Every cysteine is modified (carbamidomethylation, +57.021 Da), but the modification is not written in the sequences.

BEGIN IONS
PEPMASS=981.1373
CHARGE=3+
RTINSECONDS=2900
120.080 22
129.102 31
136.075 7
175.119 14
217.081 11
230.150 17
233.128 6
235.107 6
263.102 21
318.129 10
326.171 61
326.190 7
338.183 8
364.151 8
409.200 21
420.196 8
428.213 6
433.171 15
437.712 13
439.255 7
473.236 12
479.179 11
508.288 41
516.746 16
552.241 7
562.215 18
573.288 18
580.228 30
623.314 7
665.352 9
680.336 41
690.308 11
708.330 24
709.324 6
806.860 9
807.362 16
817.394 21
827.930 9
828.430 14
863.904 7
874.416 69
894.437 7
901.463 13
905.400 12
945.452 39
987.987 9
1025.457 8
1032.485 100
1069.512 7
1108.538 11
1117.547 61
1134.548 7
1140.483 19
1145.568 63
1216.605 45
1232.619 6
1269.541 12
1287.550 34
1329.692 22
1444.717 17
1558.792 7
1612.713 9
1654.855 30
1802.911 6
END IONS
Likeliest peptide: FDTDTKPYGDFPLDLALSAGHGDAVYR
Probability: 0.99
Runners-up: nothing close
Modifications: none; Monoisotopic mass: 2940.3930 Da; Backbone bonds with an ion: 21 of 26; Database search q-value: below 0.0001; Measured neutral mass: 2940.390 Da
Labelled peaks:
m/z 175.119: y1 +R
m/z 338.183: y2 +Y
m/z 508.288: y4 +AV
m/z 623.314: y5 +D
m/z 680.336: y6 +G
m/z 817.394: y7 +H
m/z 409.200: y7++
m/z 874.416: y8 +G
m/z 437.712: y8++
m/z 945.452: y9 +A
m/z 1032.485: y10 +S
m/z 516.746: y10++
m/z 1145.568: y11 +L
m/z 573.288: y11++
m/z 1216.605: y12 +A
m/z 1329.692: y13 +L
m/z 665.352: y13++
m/z 1444.717: y14 +D
m/z 1654.855: y16 +PL
m/z 827.930: y16++
m/z 901.463: y17++ +F
m/z 1117.547: y21++
m/z 263.102: b2 +FD
m/z 364.151: b3 +T
m/z 479.179: b4 +D
m/z 580.228: b5 +T
m/z 1025.457: b9
m/z 1140.483: b10 +D
m/z 1287.550: b11 +F
m/z 1612.713: b14 +PLD
m/z 806.860: b14++
m/z 1108.538: y21-H2O++
m/z 562.215: b5-H2O
m/z 690.308: b6-H2O
m/z 1269.541: b11-H2O
m/z 235.107: a2
m/z 217.081: int DT
m/z 230.150: int TK
m/z 318.129: int TDT
m/z 326.171: int PLD
m/z 433.171: int PYGD
m/z 439.255: int PLDL
m/z 473.236: int DFPL
m/z 120.080: imm(F)
m/z 136.075: imm(Y)
m/z 807.362: b14++ iso1
m/z 828.430: y16++ iso1

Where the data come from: The biological source of the sample is Prevotella intermedia ATCC 25611 = DSM 20706. The sample: strain: ATCC 25611. Protease used: trypsin. Acquired on Orbitrap Fusion Lumos.